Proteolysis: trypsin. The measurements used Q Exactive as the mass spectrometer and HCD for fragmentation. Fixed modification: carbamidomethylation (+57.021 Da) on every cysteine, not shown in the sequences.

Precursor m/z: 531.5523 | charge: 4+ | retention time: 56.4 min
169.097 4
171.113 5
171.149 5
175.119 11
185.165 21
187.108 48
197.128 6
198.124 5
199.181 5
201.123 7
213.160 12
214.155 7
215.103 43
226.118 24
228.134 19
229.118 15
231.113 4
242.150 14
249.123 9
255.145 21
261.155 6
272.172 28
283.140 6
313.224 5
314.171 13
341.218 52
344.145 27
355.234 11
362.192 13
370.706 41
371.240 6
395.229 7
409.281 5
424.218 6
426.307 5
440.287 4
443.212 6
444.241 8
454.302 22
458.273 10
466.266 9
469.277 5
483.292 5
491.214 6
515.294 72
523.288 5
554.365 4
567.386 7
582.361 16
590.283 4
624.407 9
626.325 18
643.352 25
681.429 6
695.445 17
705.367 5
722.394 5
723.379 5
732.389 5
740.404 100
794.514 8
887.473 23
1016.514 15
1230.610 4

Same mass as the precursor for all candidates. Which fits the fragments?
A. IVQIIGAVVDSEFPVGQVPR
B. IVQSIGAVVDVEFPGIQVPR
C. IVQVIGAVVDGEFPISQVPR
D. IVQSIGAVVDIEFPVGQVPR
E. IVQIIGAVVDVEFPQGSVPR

Best fit: E
In terms of matched b and y ions, the counts are 11 for A, 5 for B, 7 for C, 5 for D and 19 for E.

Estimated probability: 0.99
Peak assignments:
* 740.404 = y_7
* 515.294 = y_5
* 341.218 = b_3
* 187.108 = internal SV
* 215.103 = internal VD
* 370.706 = y_7^2+
* 272.172 = y_2
* 344.145 = internal DVE
* 643.352 = y_6
* 226.118 = internal PQ
* 887.473 = y_8
* 454.302 = b_4
* 255.145 = y_2-NH3
* 185.165 = a_2
* 228.134 = internal VQ
* 626.325 = y_6-NH3
* 695.445 = b_7
* 1016.514 = y_9
* 229.118 = internal VE
* 242.150 = internal QI
* 362.192 = y_7-NH3^2+
* 314.171 = internal VVD
* 213.160 = b_2
* 175.119 = y_1
* 355.234 = internal QII
* 458.273 = y_4
* 624.407 = b_6
* 444.241 = y_8^2+
* 794.514 = b_8
* 567.386 = b_5
* 214.155 = internal QI-CO
* 201.123 = internal VE-CO
* 491.214 = internal DVEF
* 443.212 = internal VDVE
* 197.128 = internal VP
* 371.240 = y_3
* 283.140 = internal PQG
* 198.124 = internal PQ-CO
* 171.113 = internal IG
* 313.224 = a_3
* 722.394 = y_7-H2O
* 723.379 = y_7-NH3
* 426.307 = a_4
* 1230.610 = y_11
* 169.097 = internal SV-H2O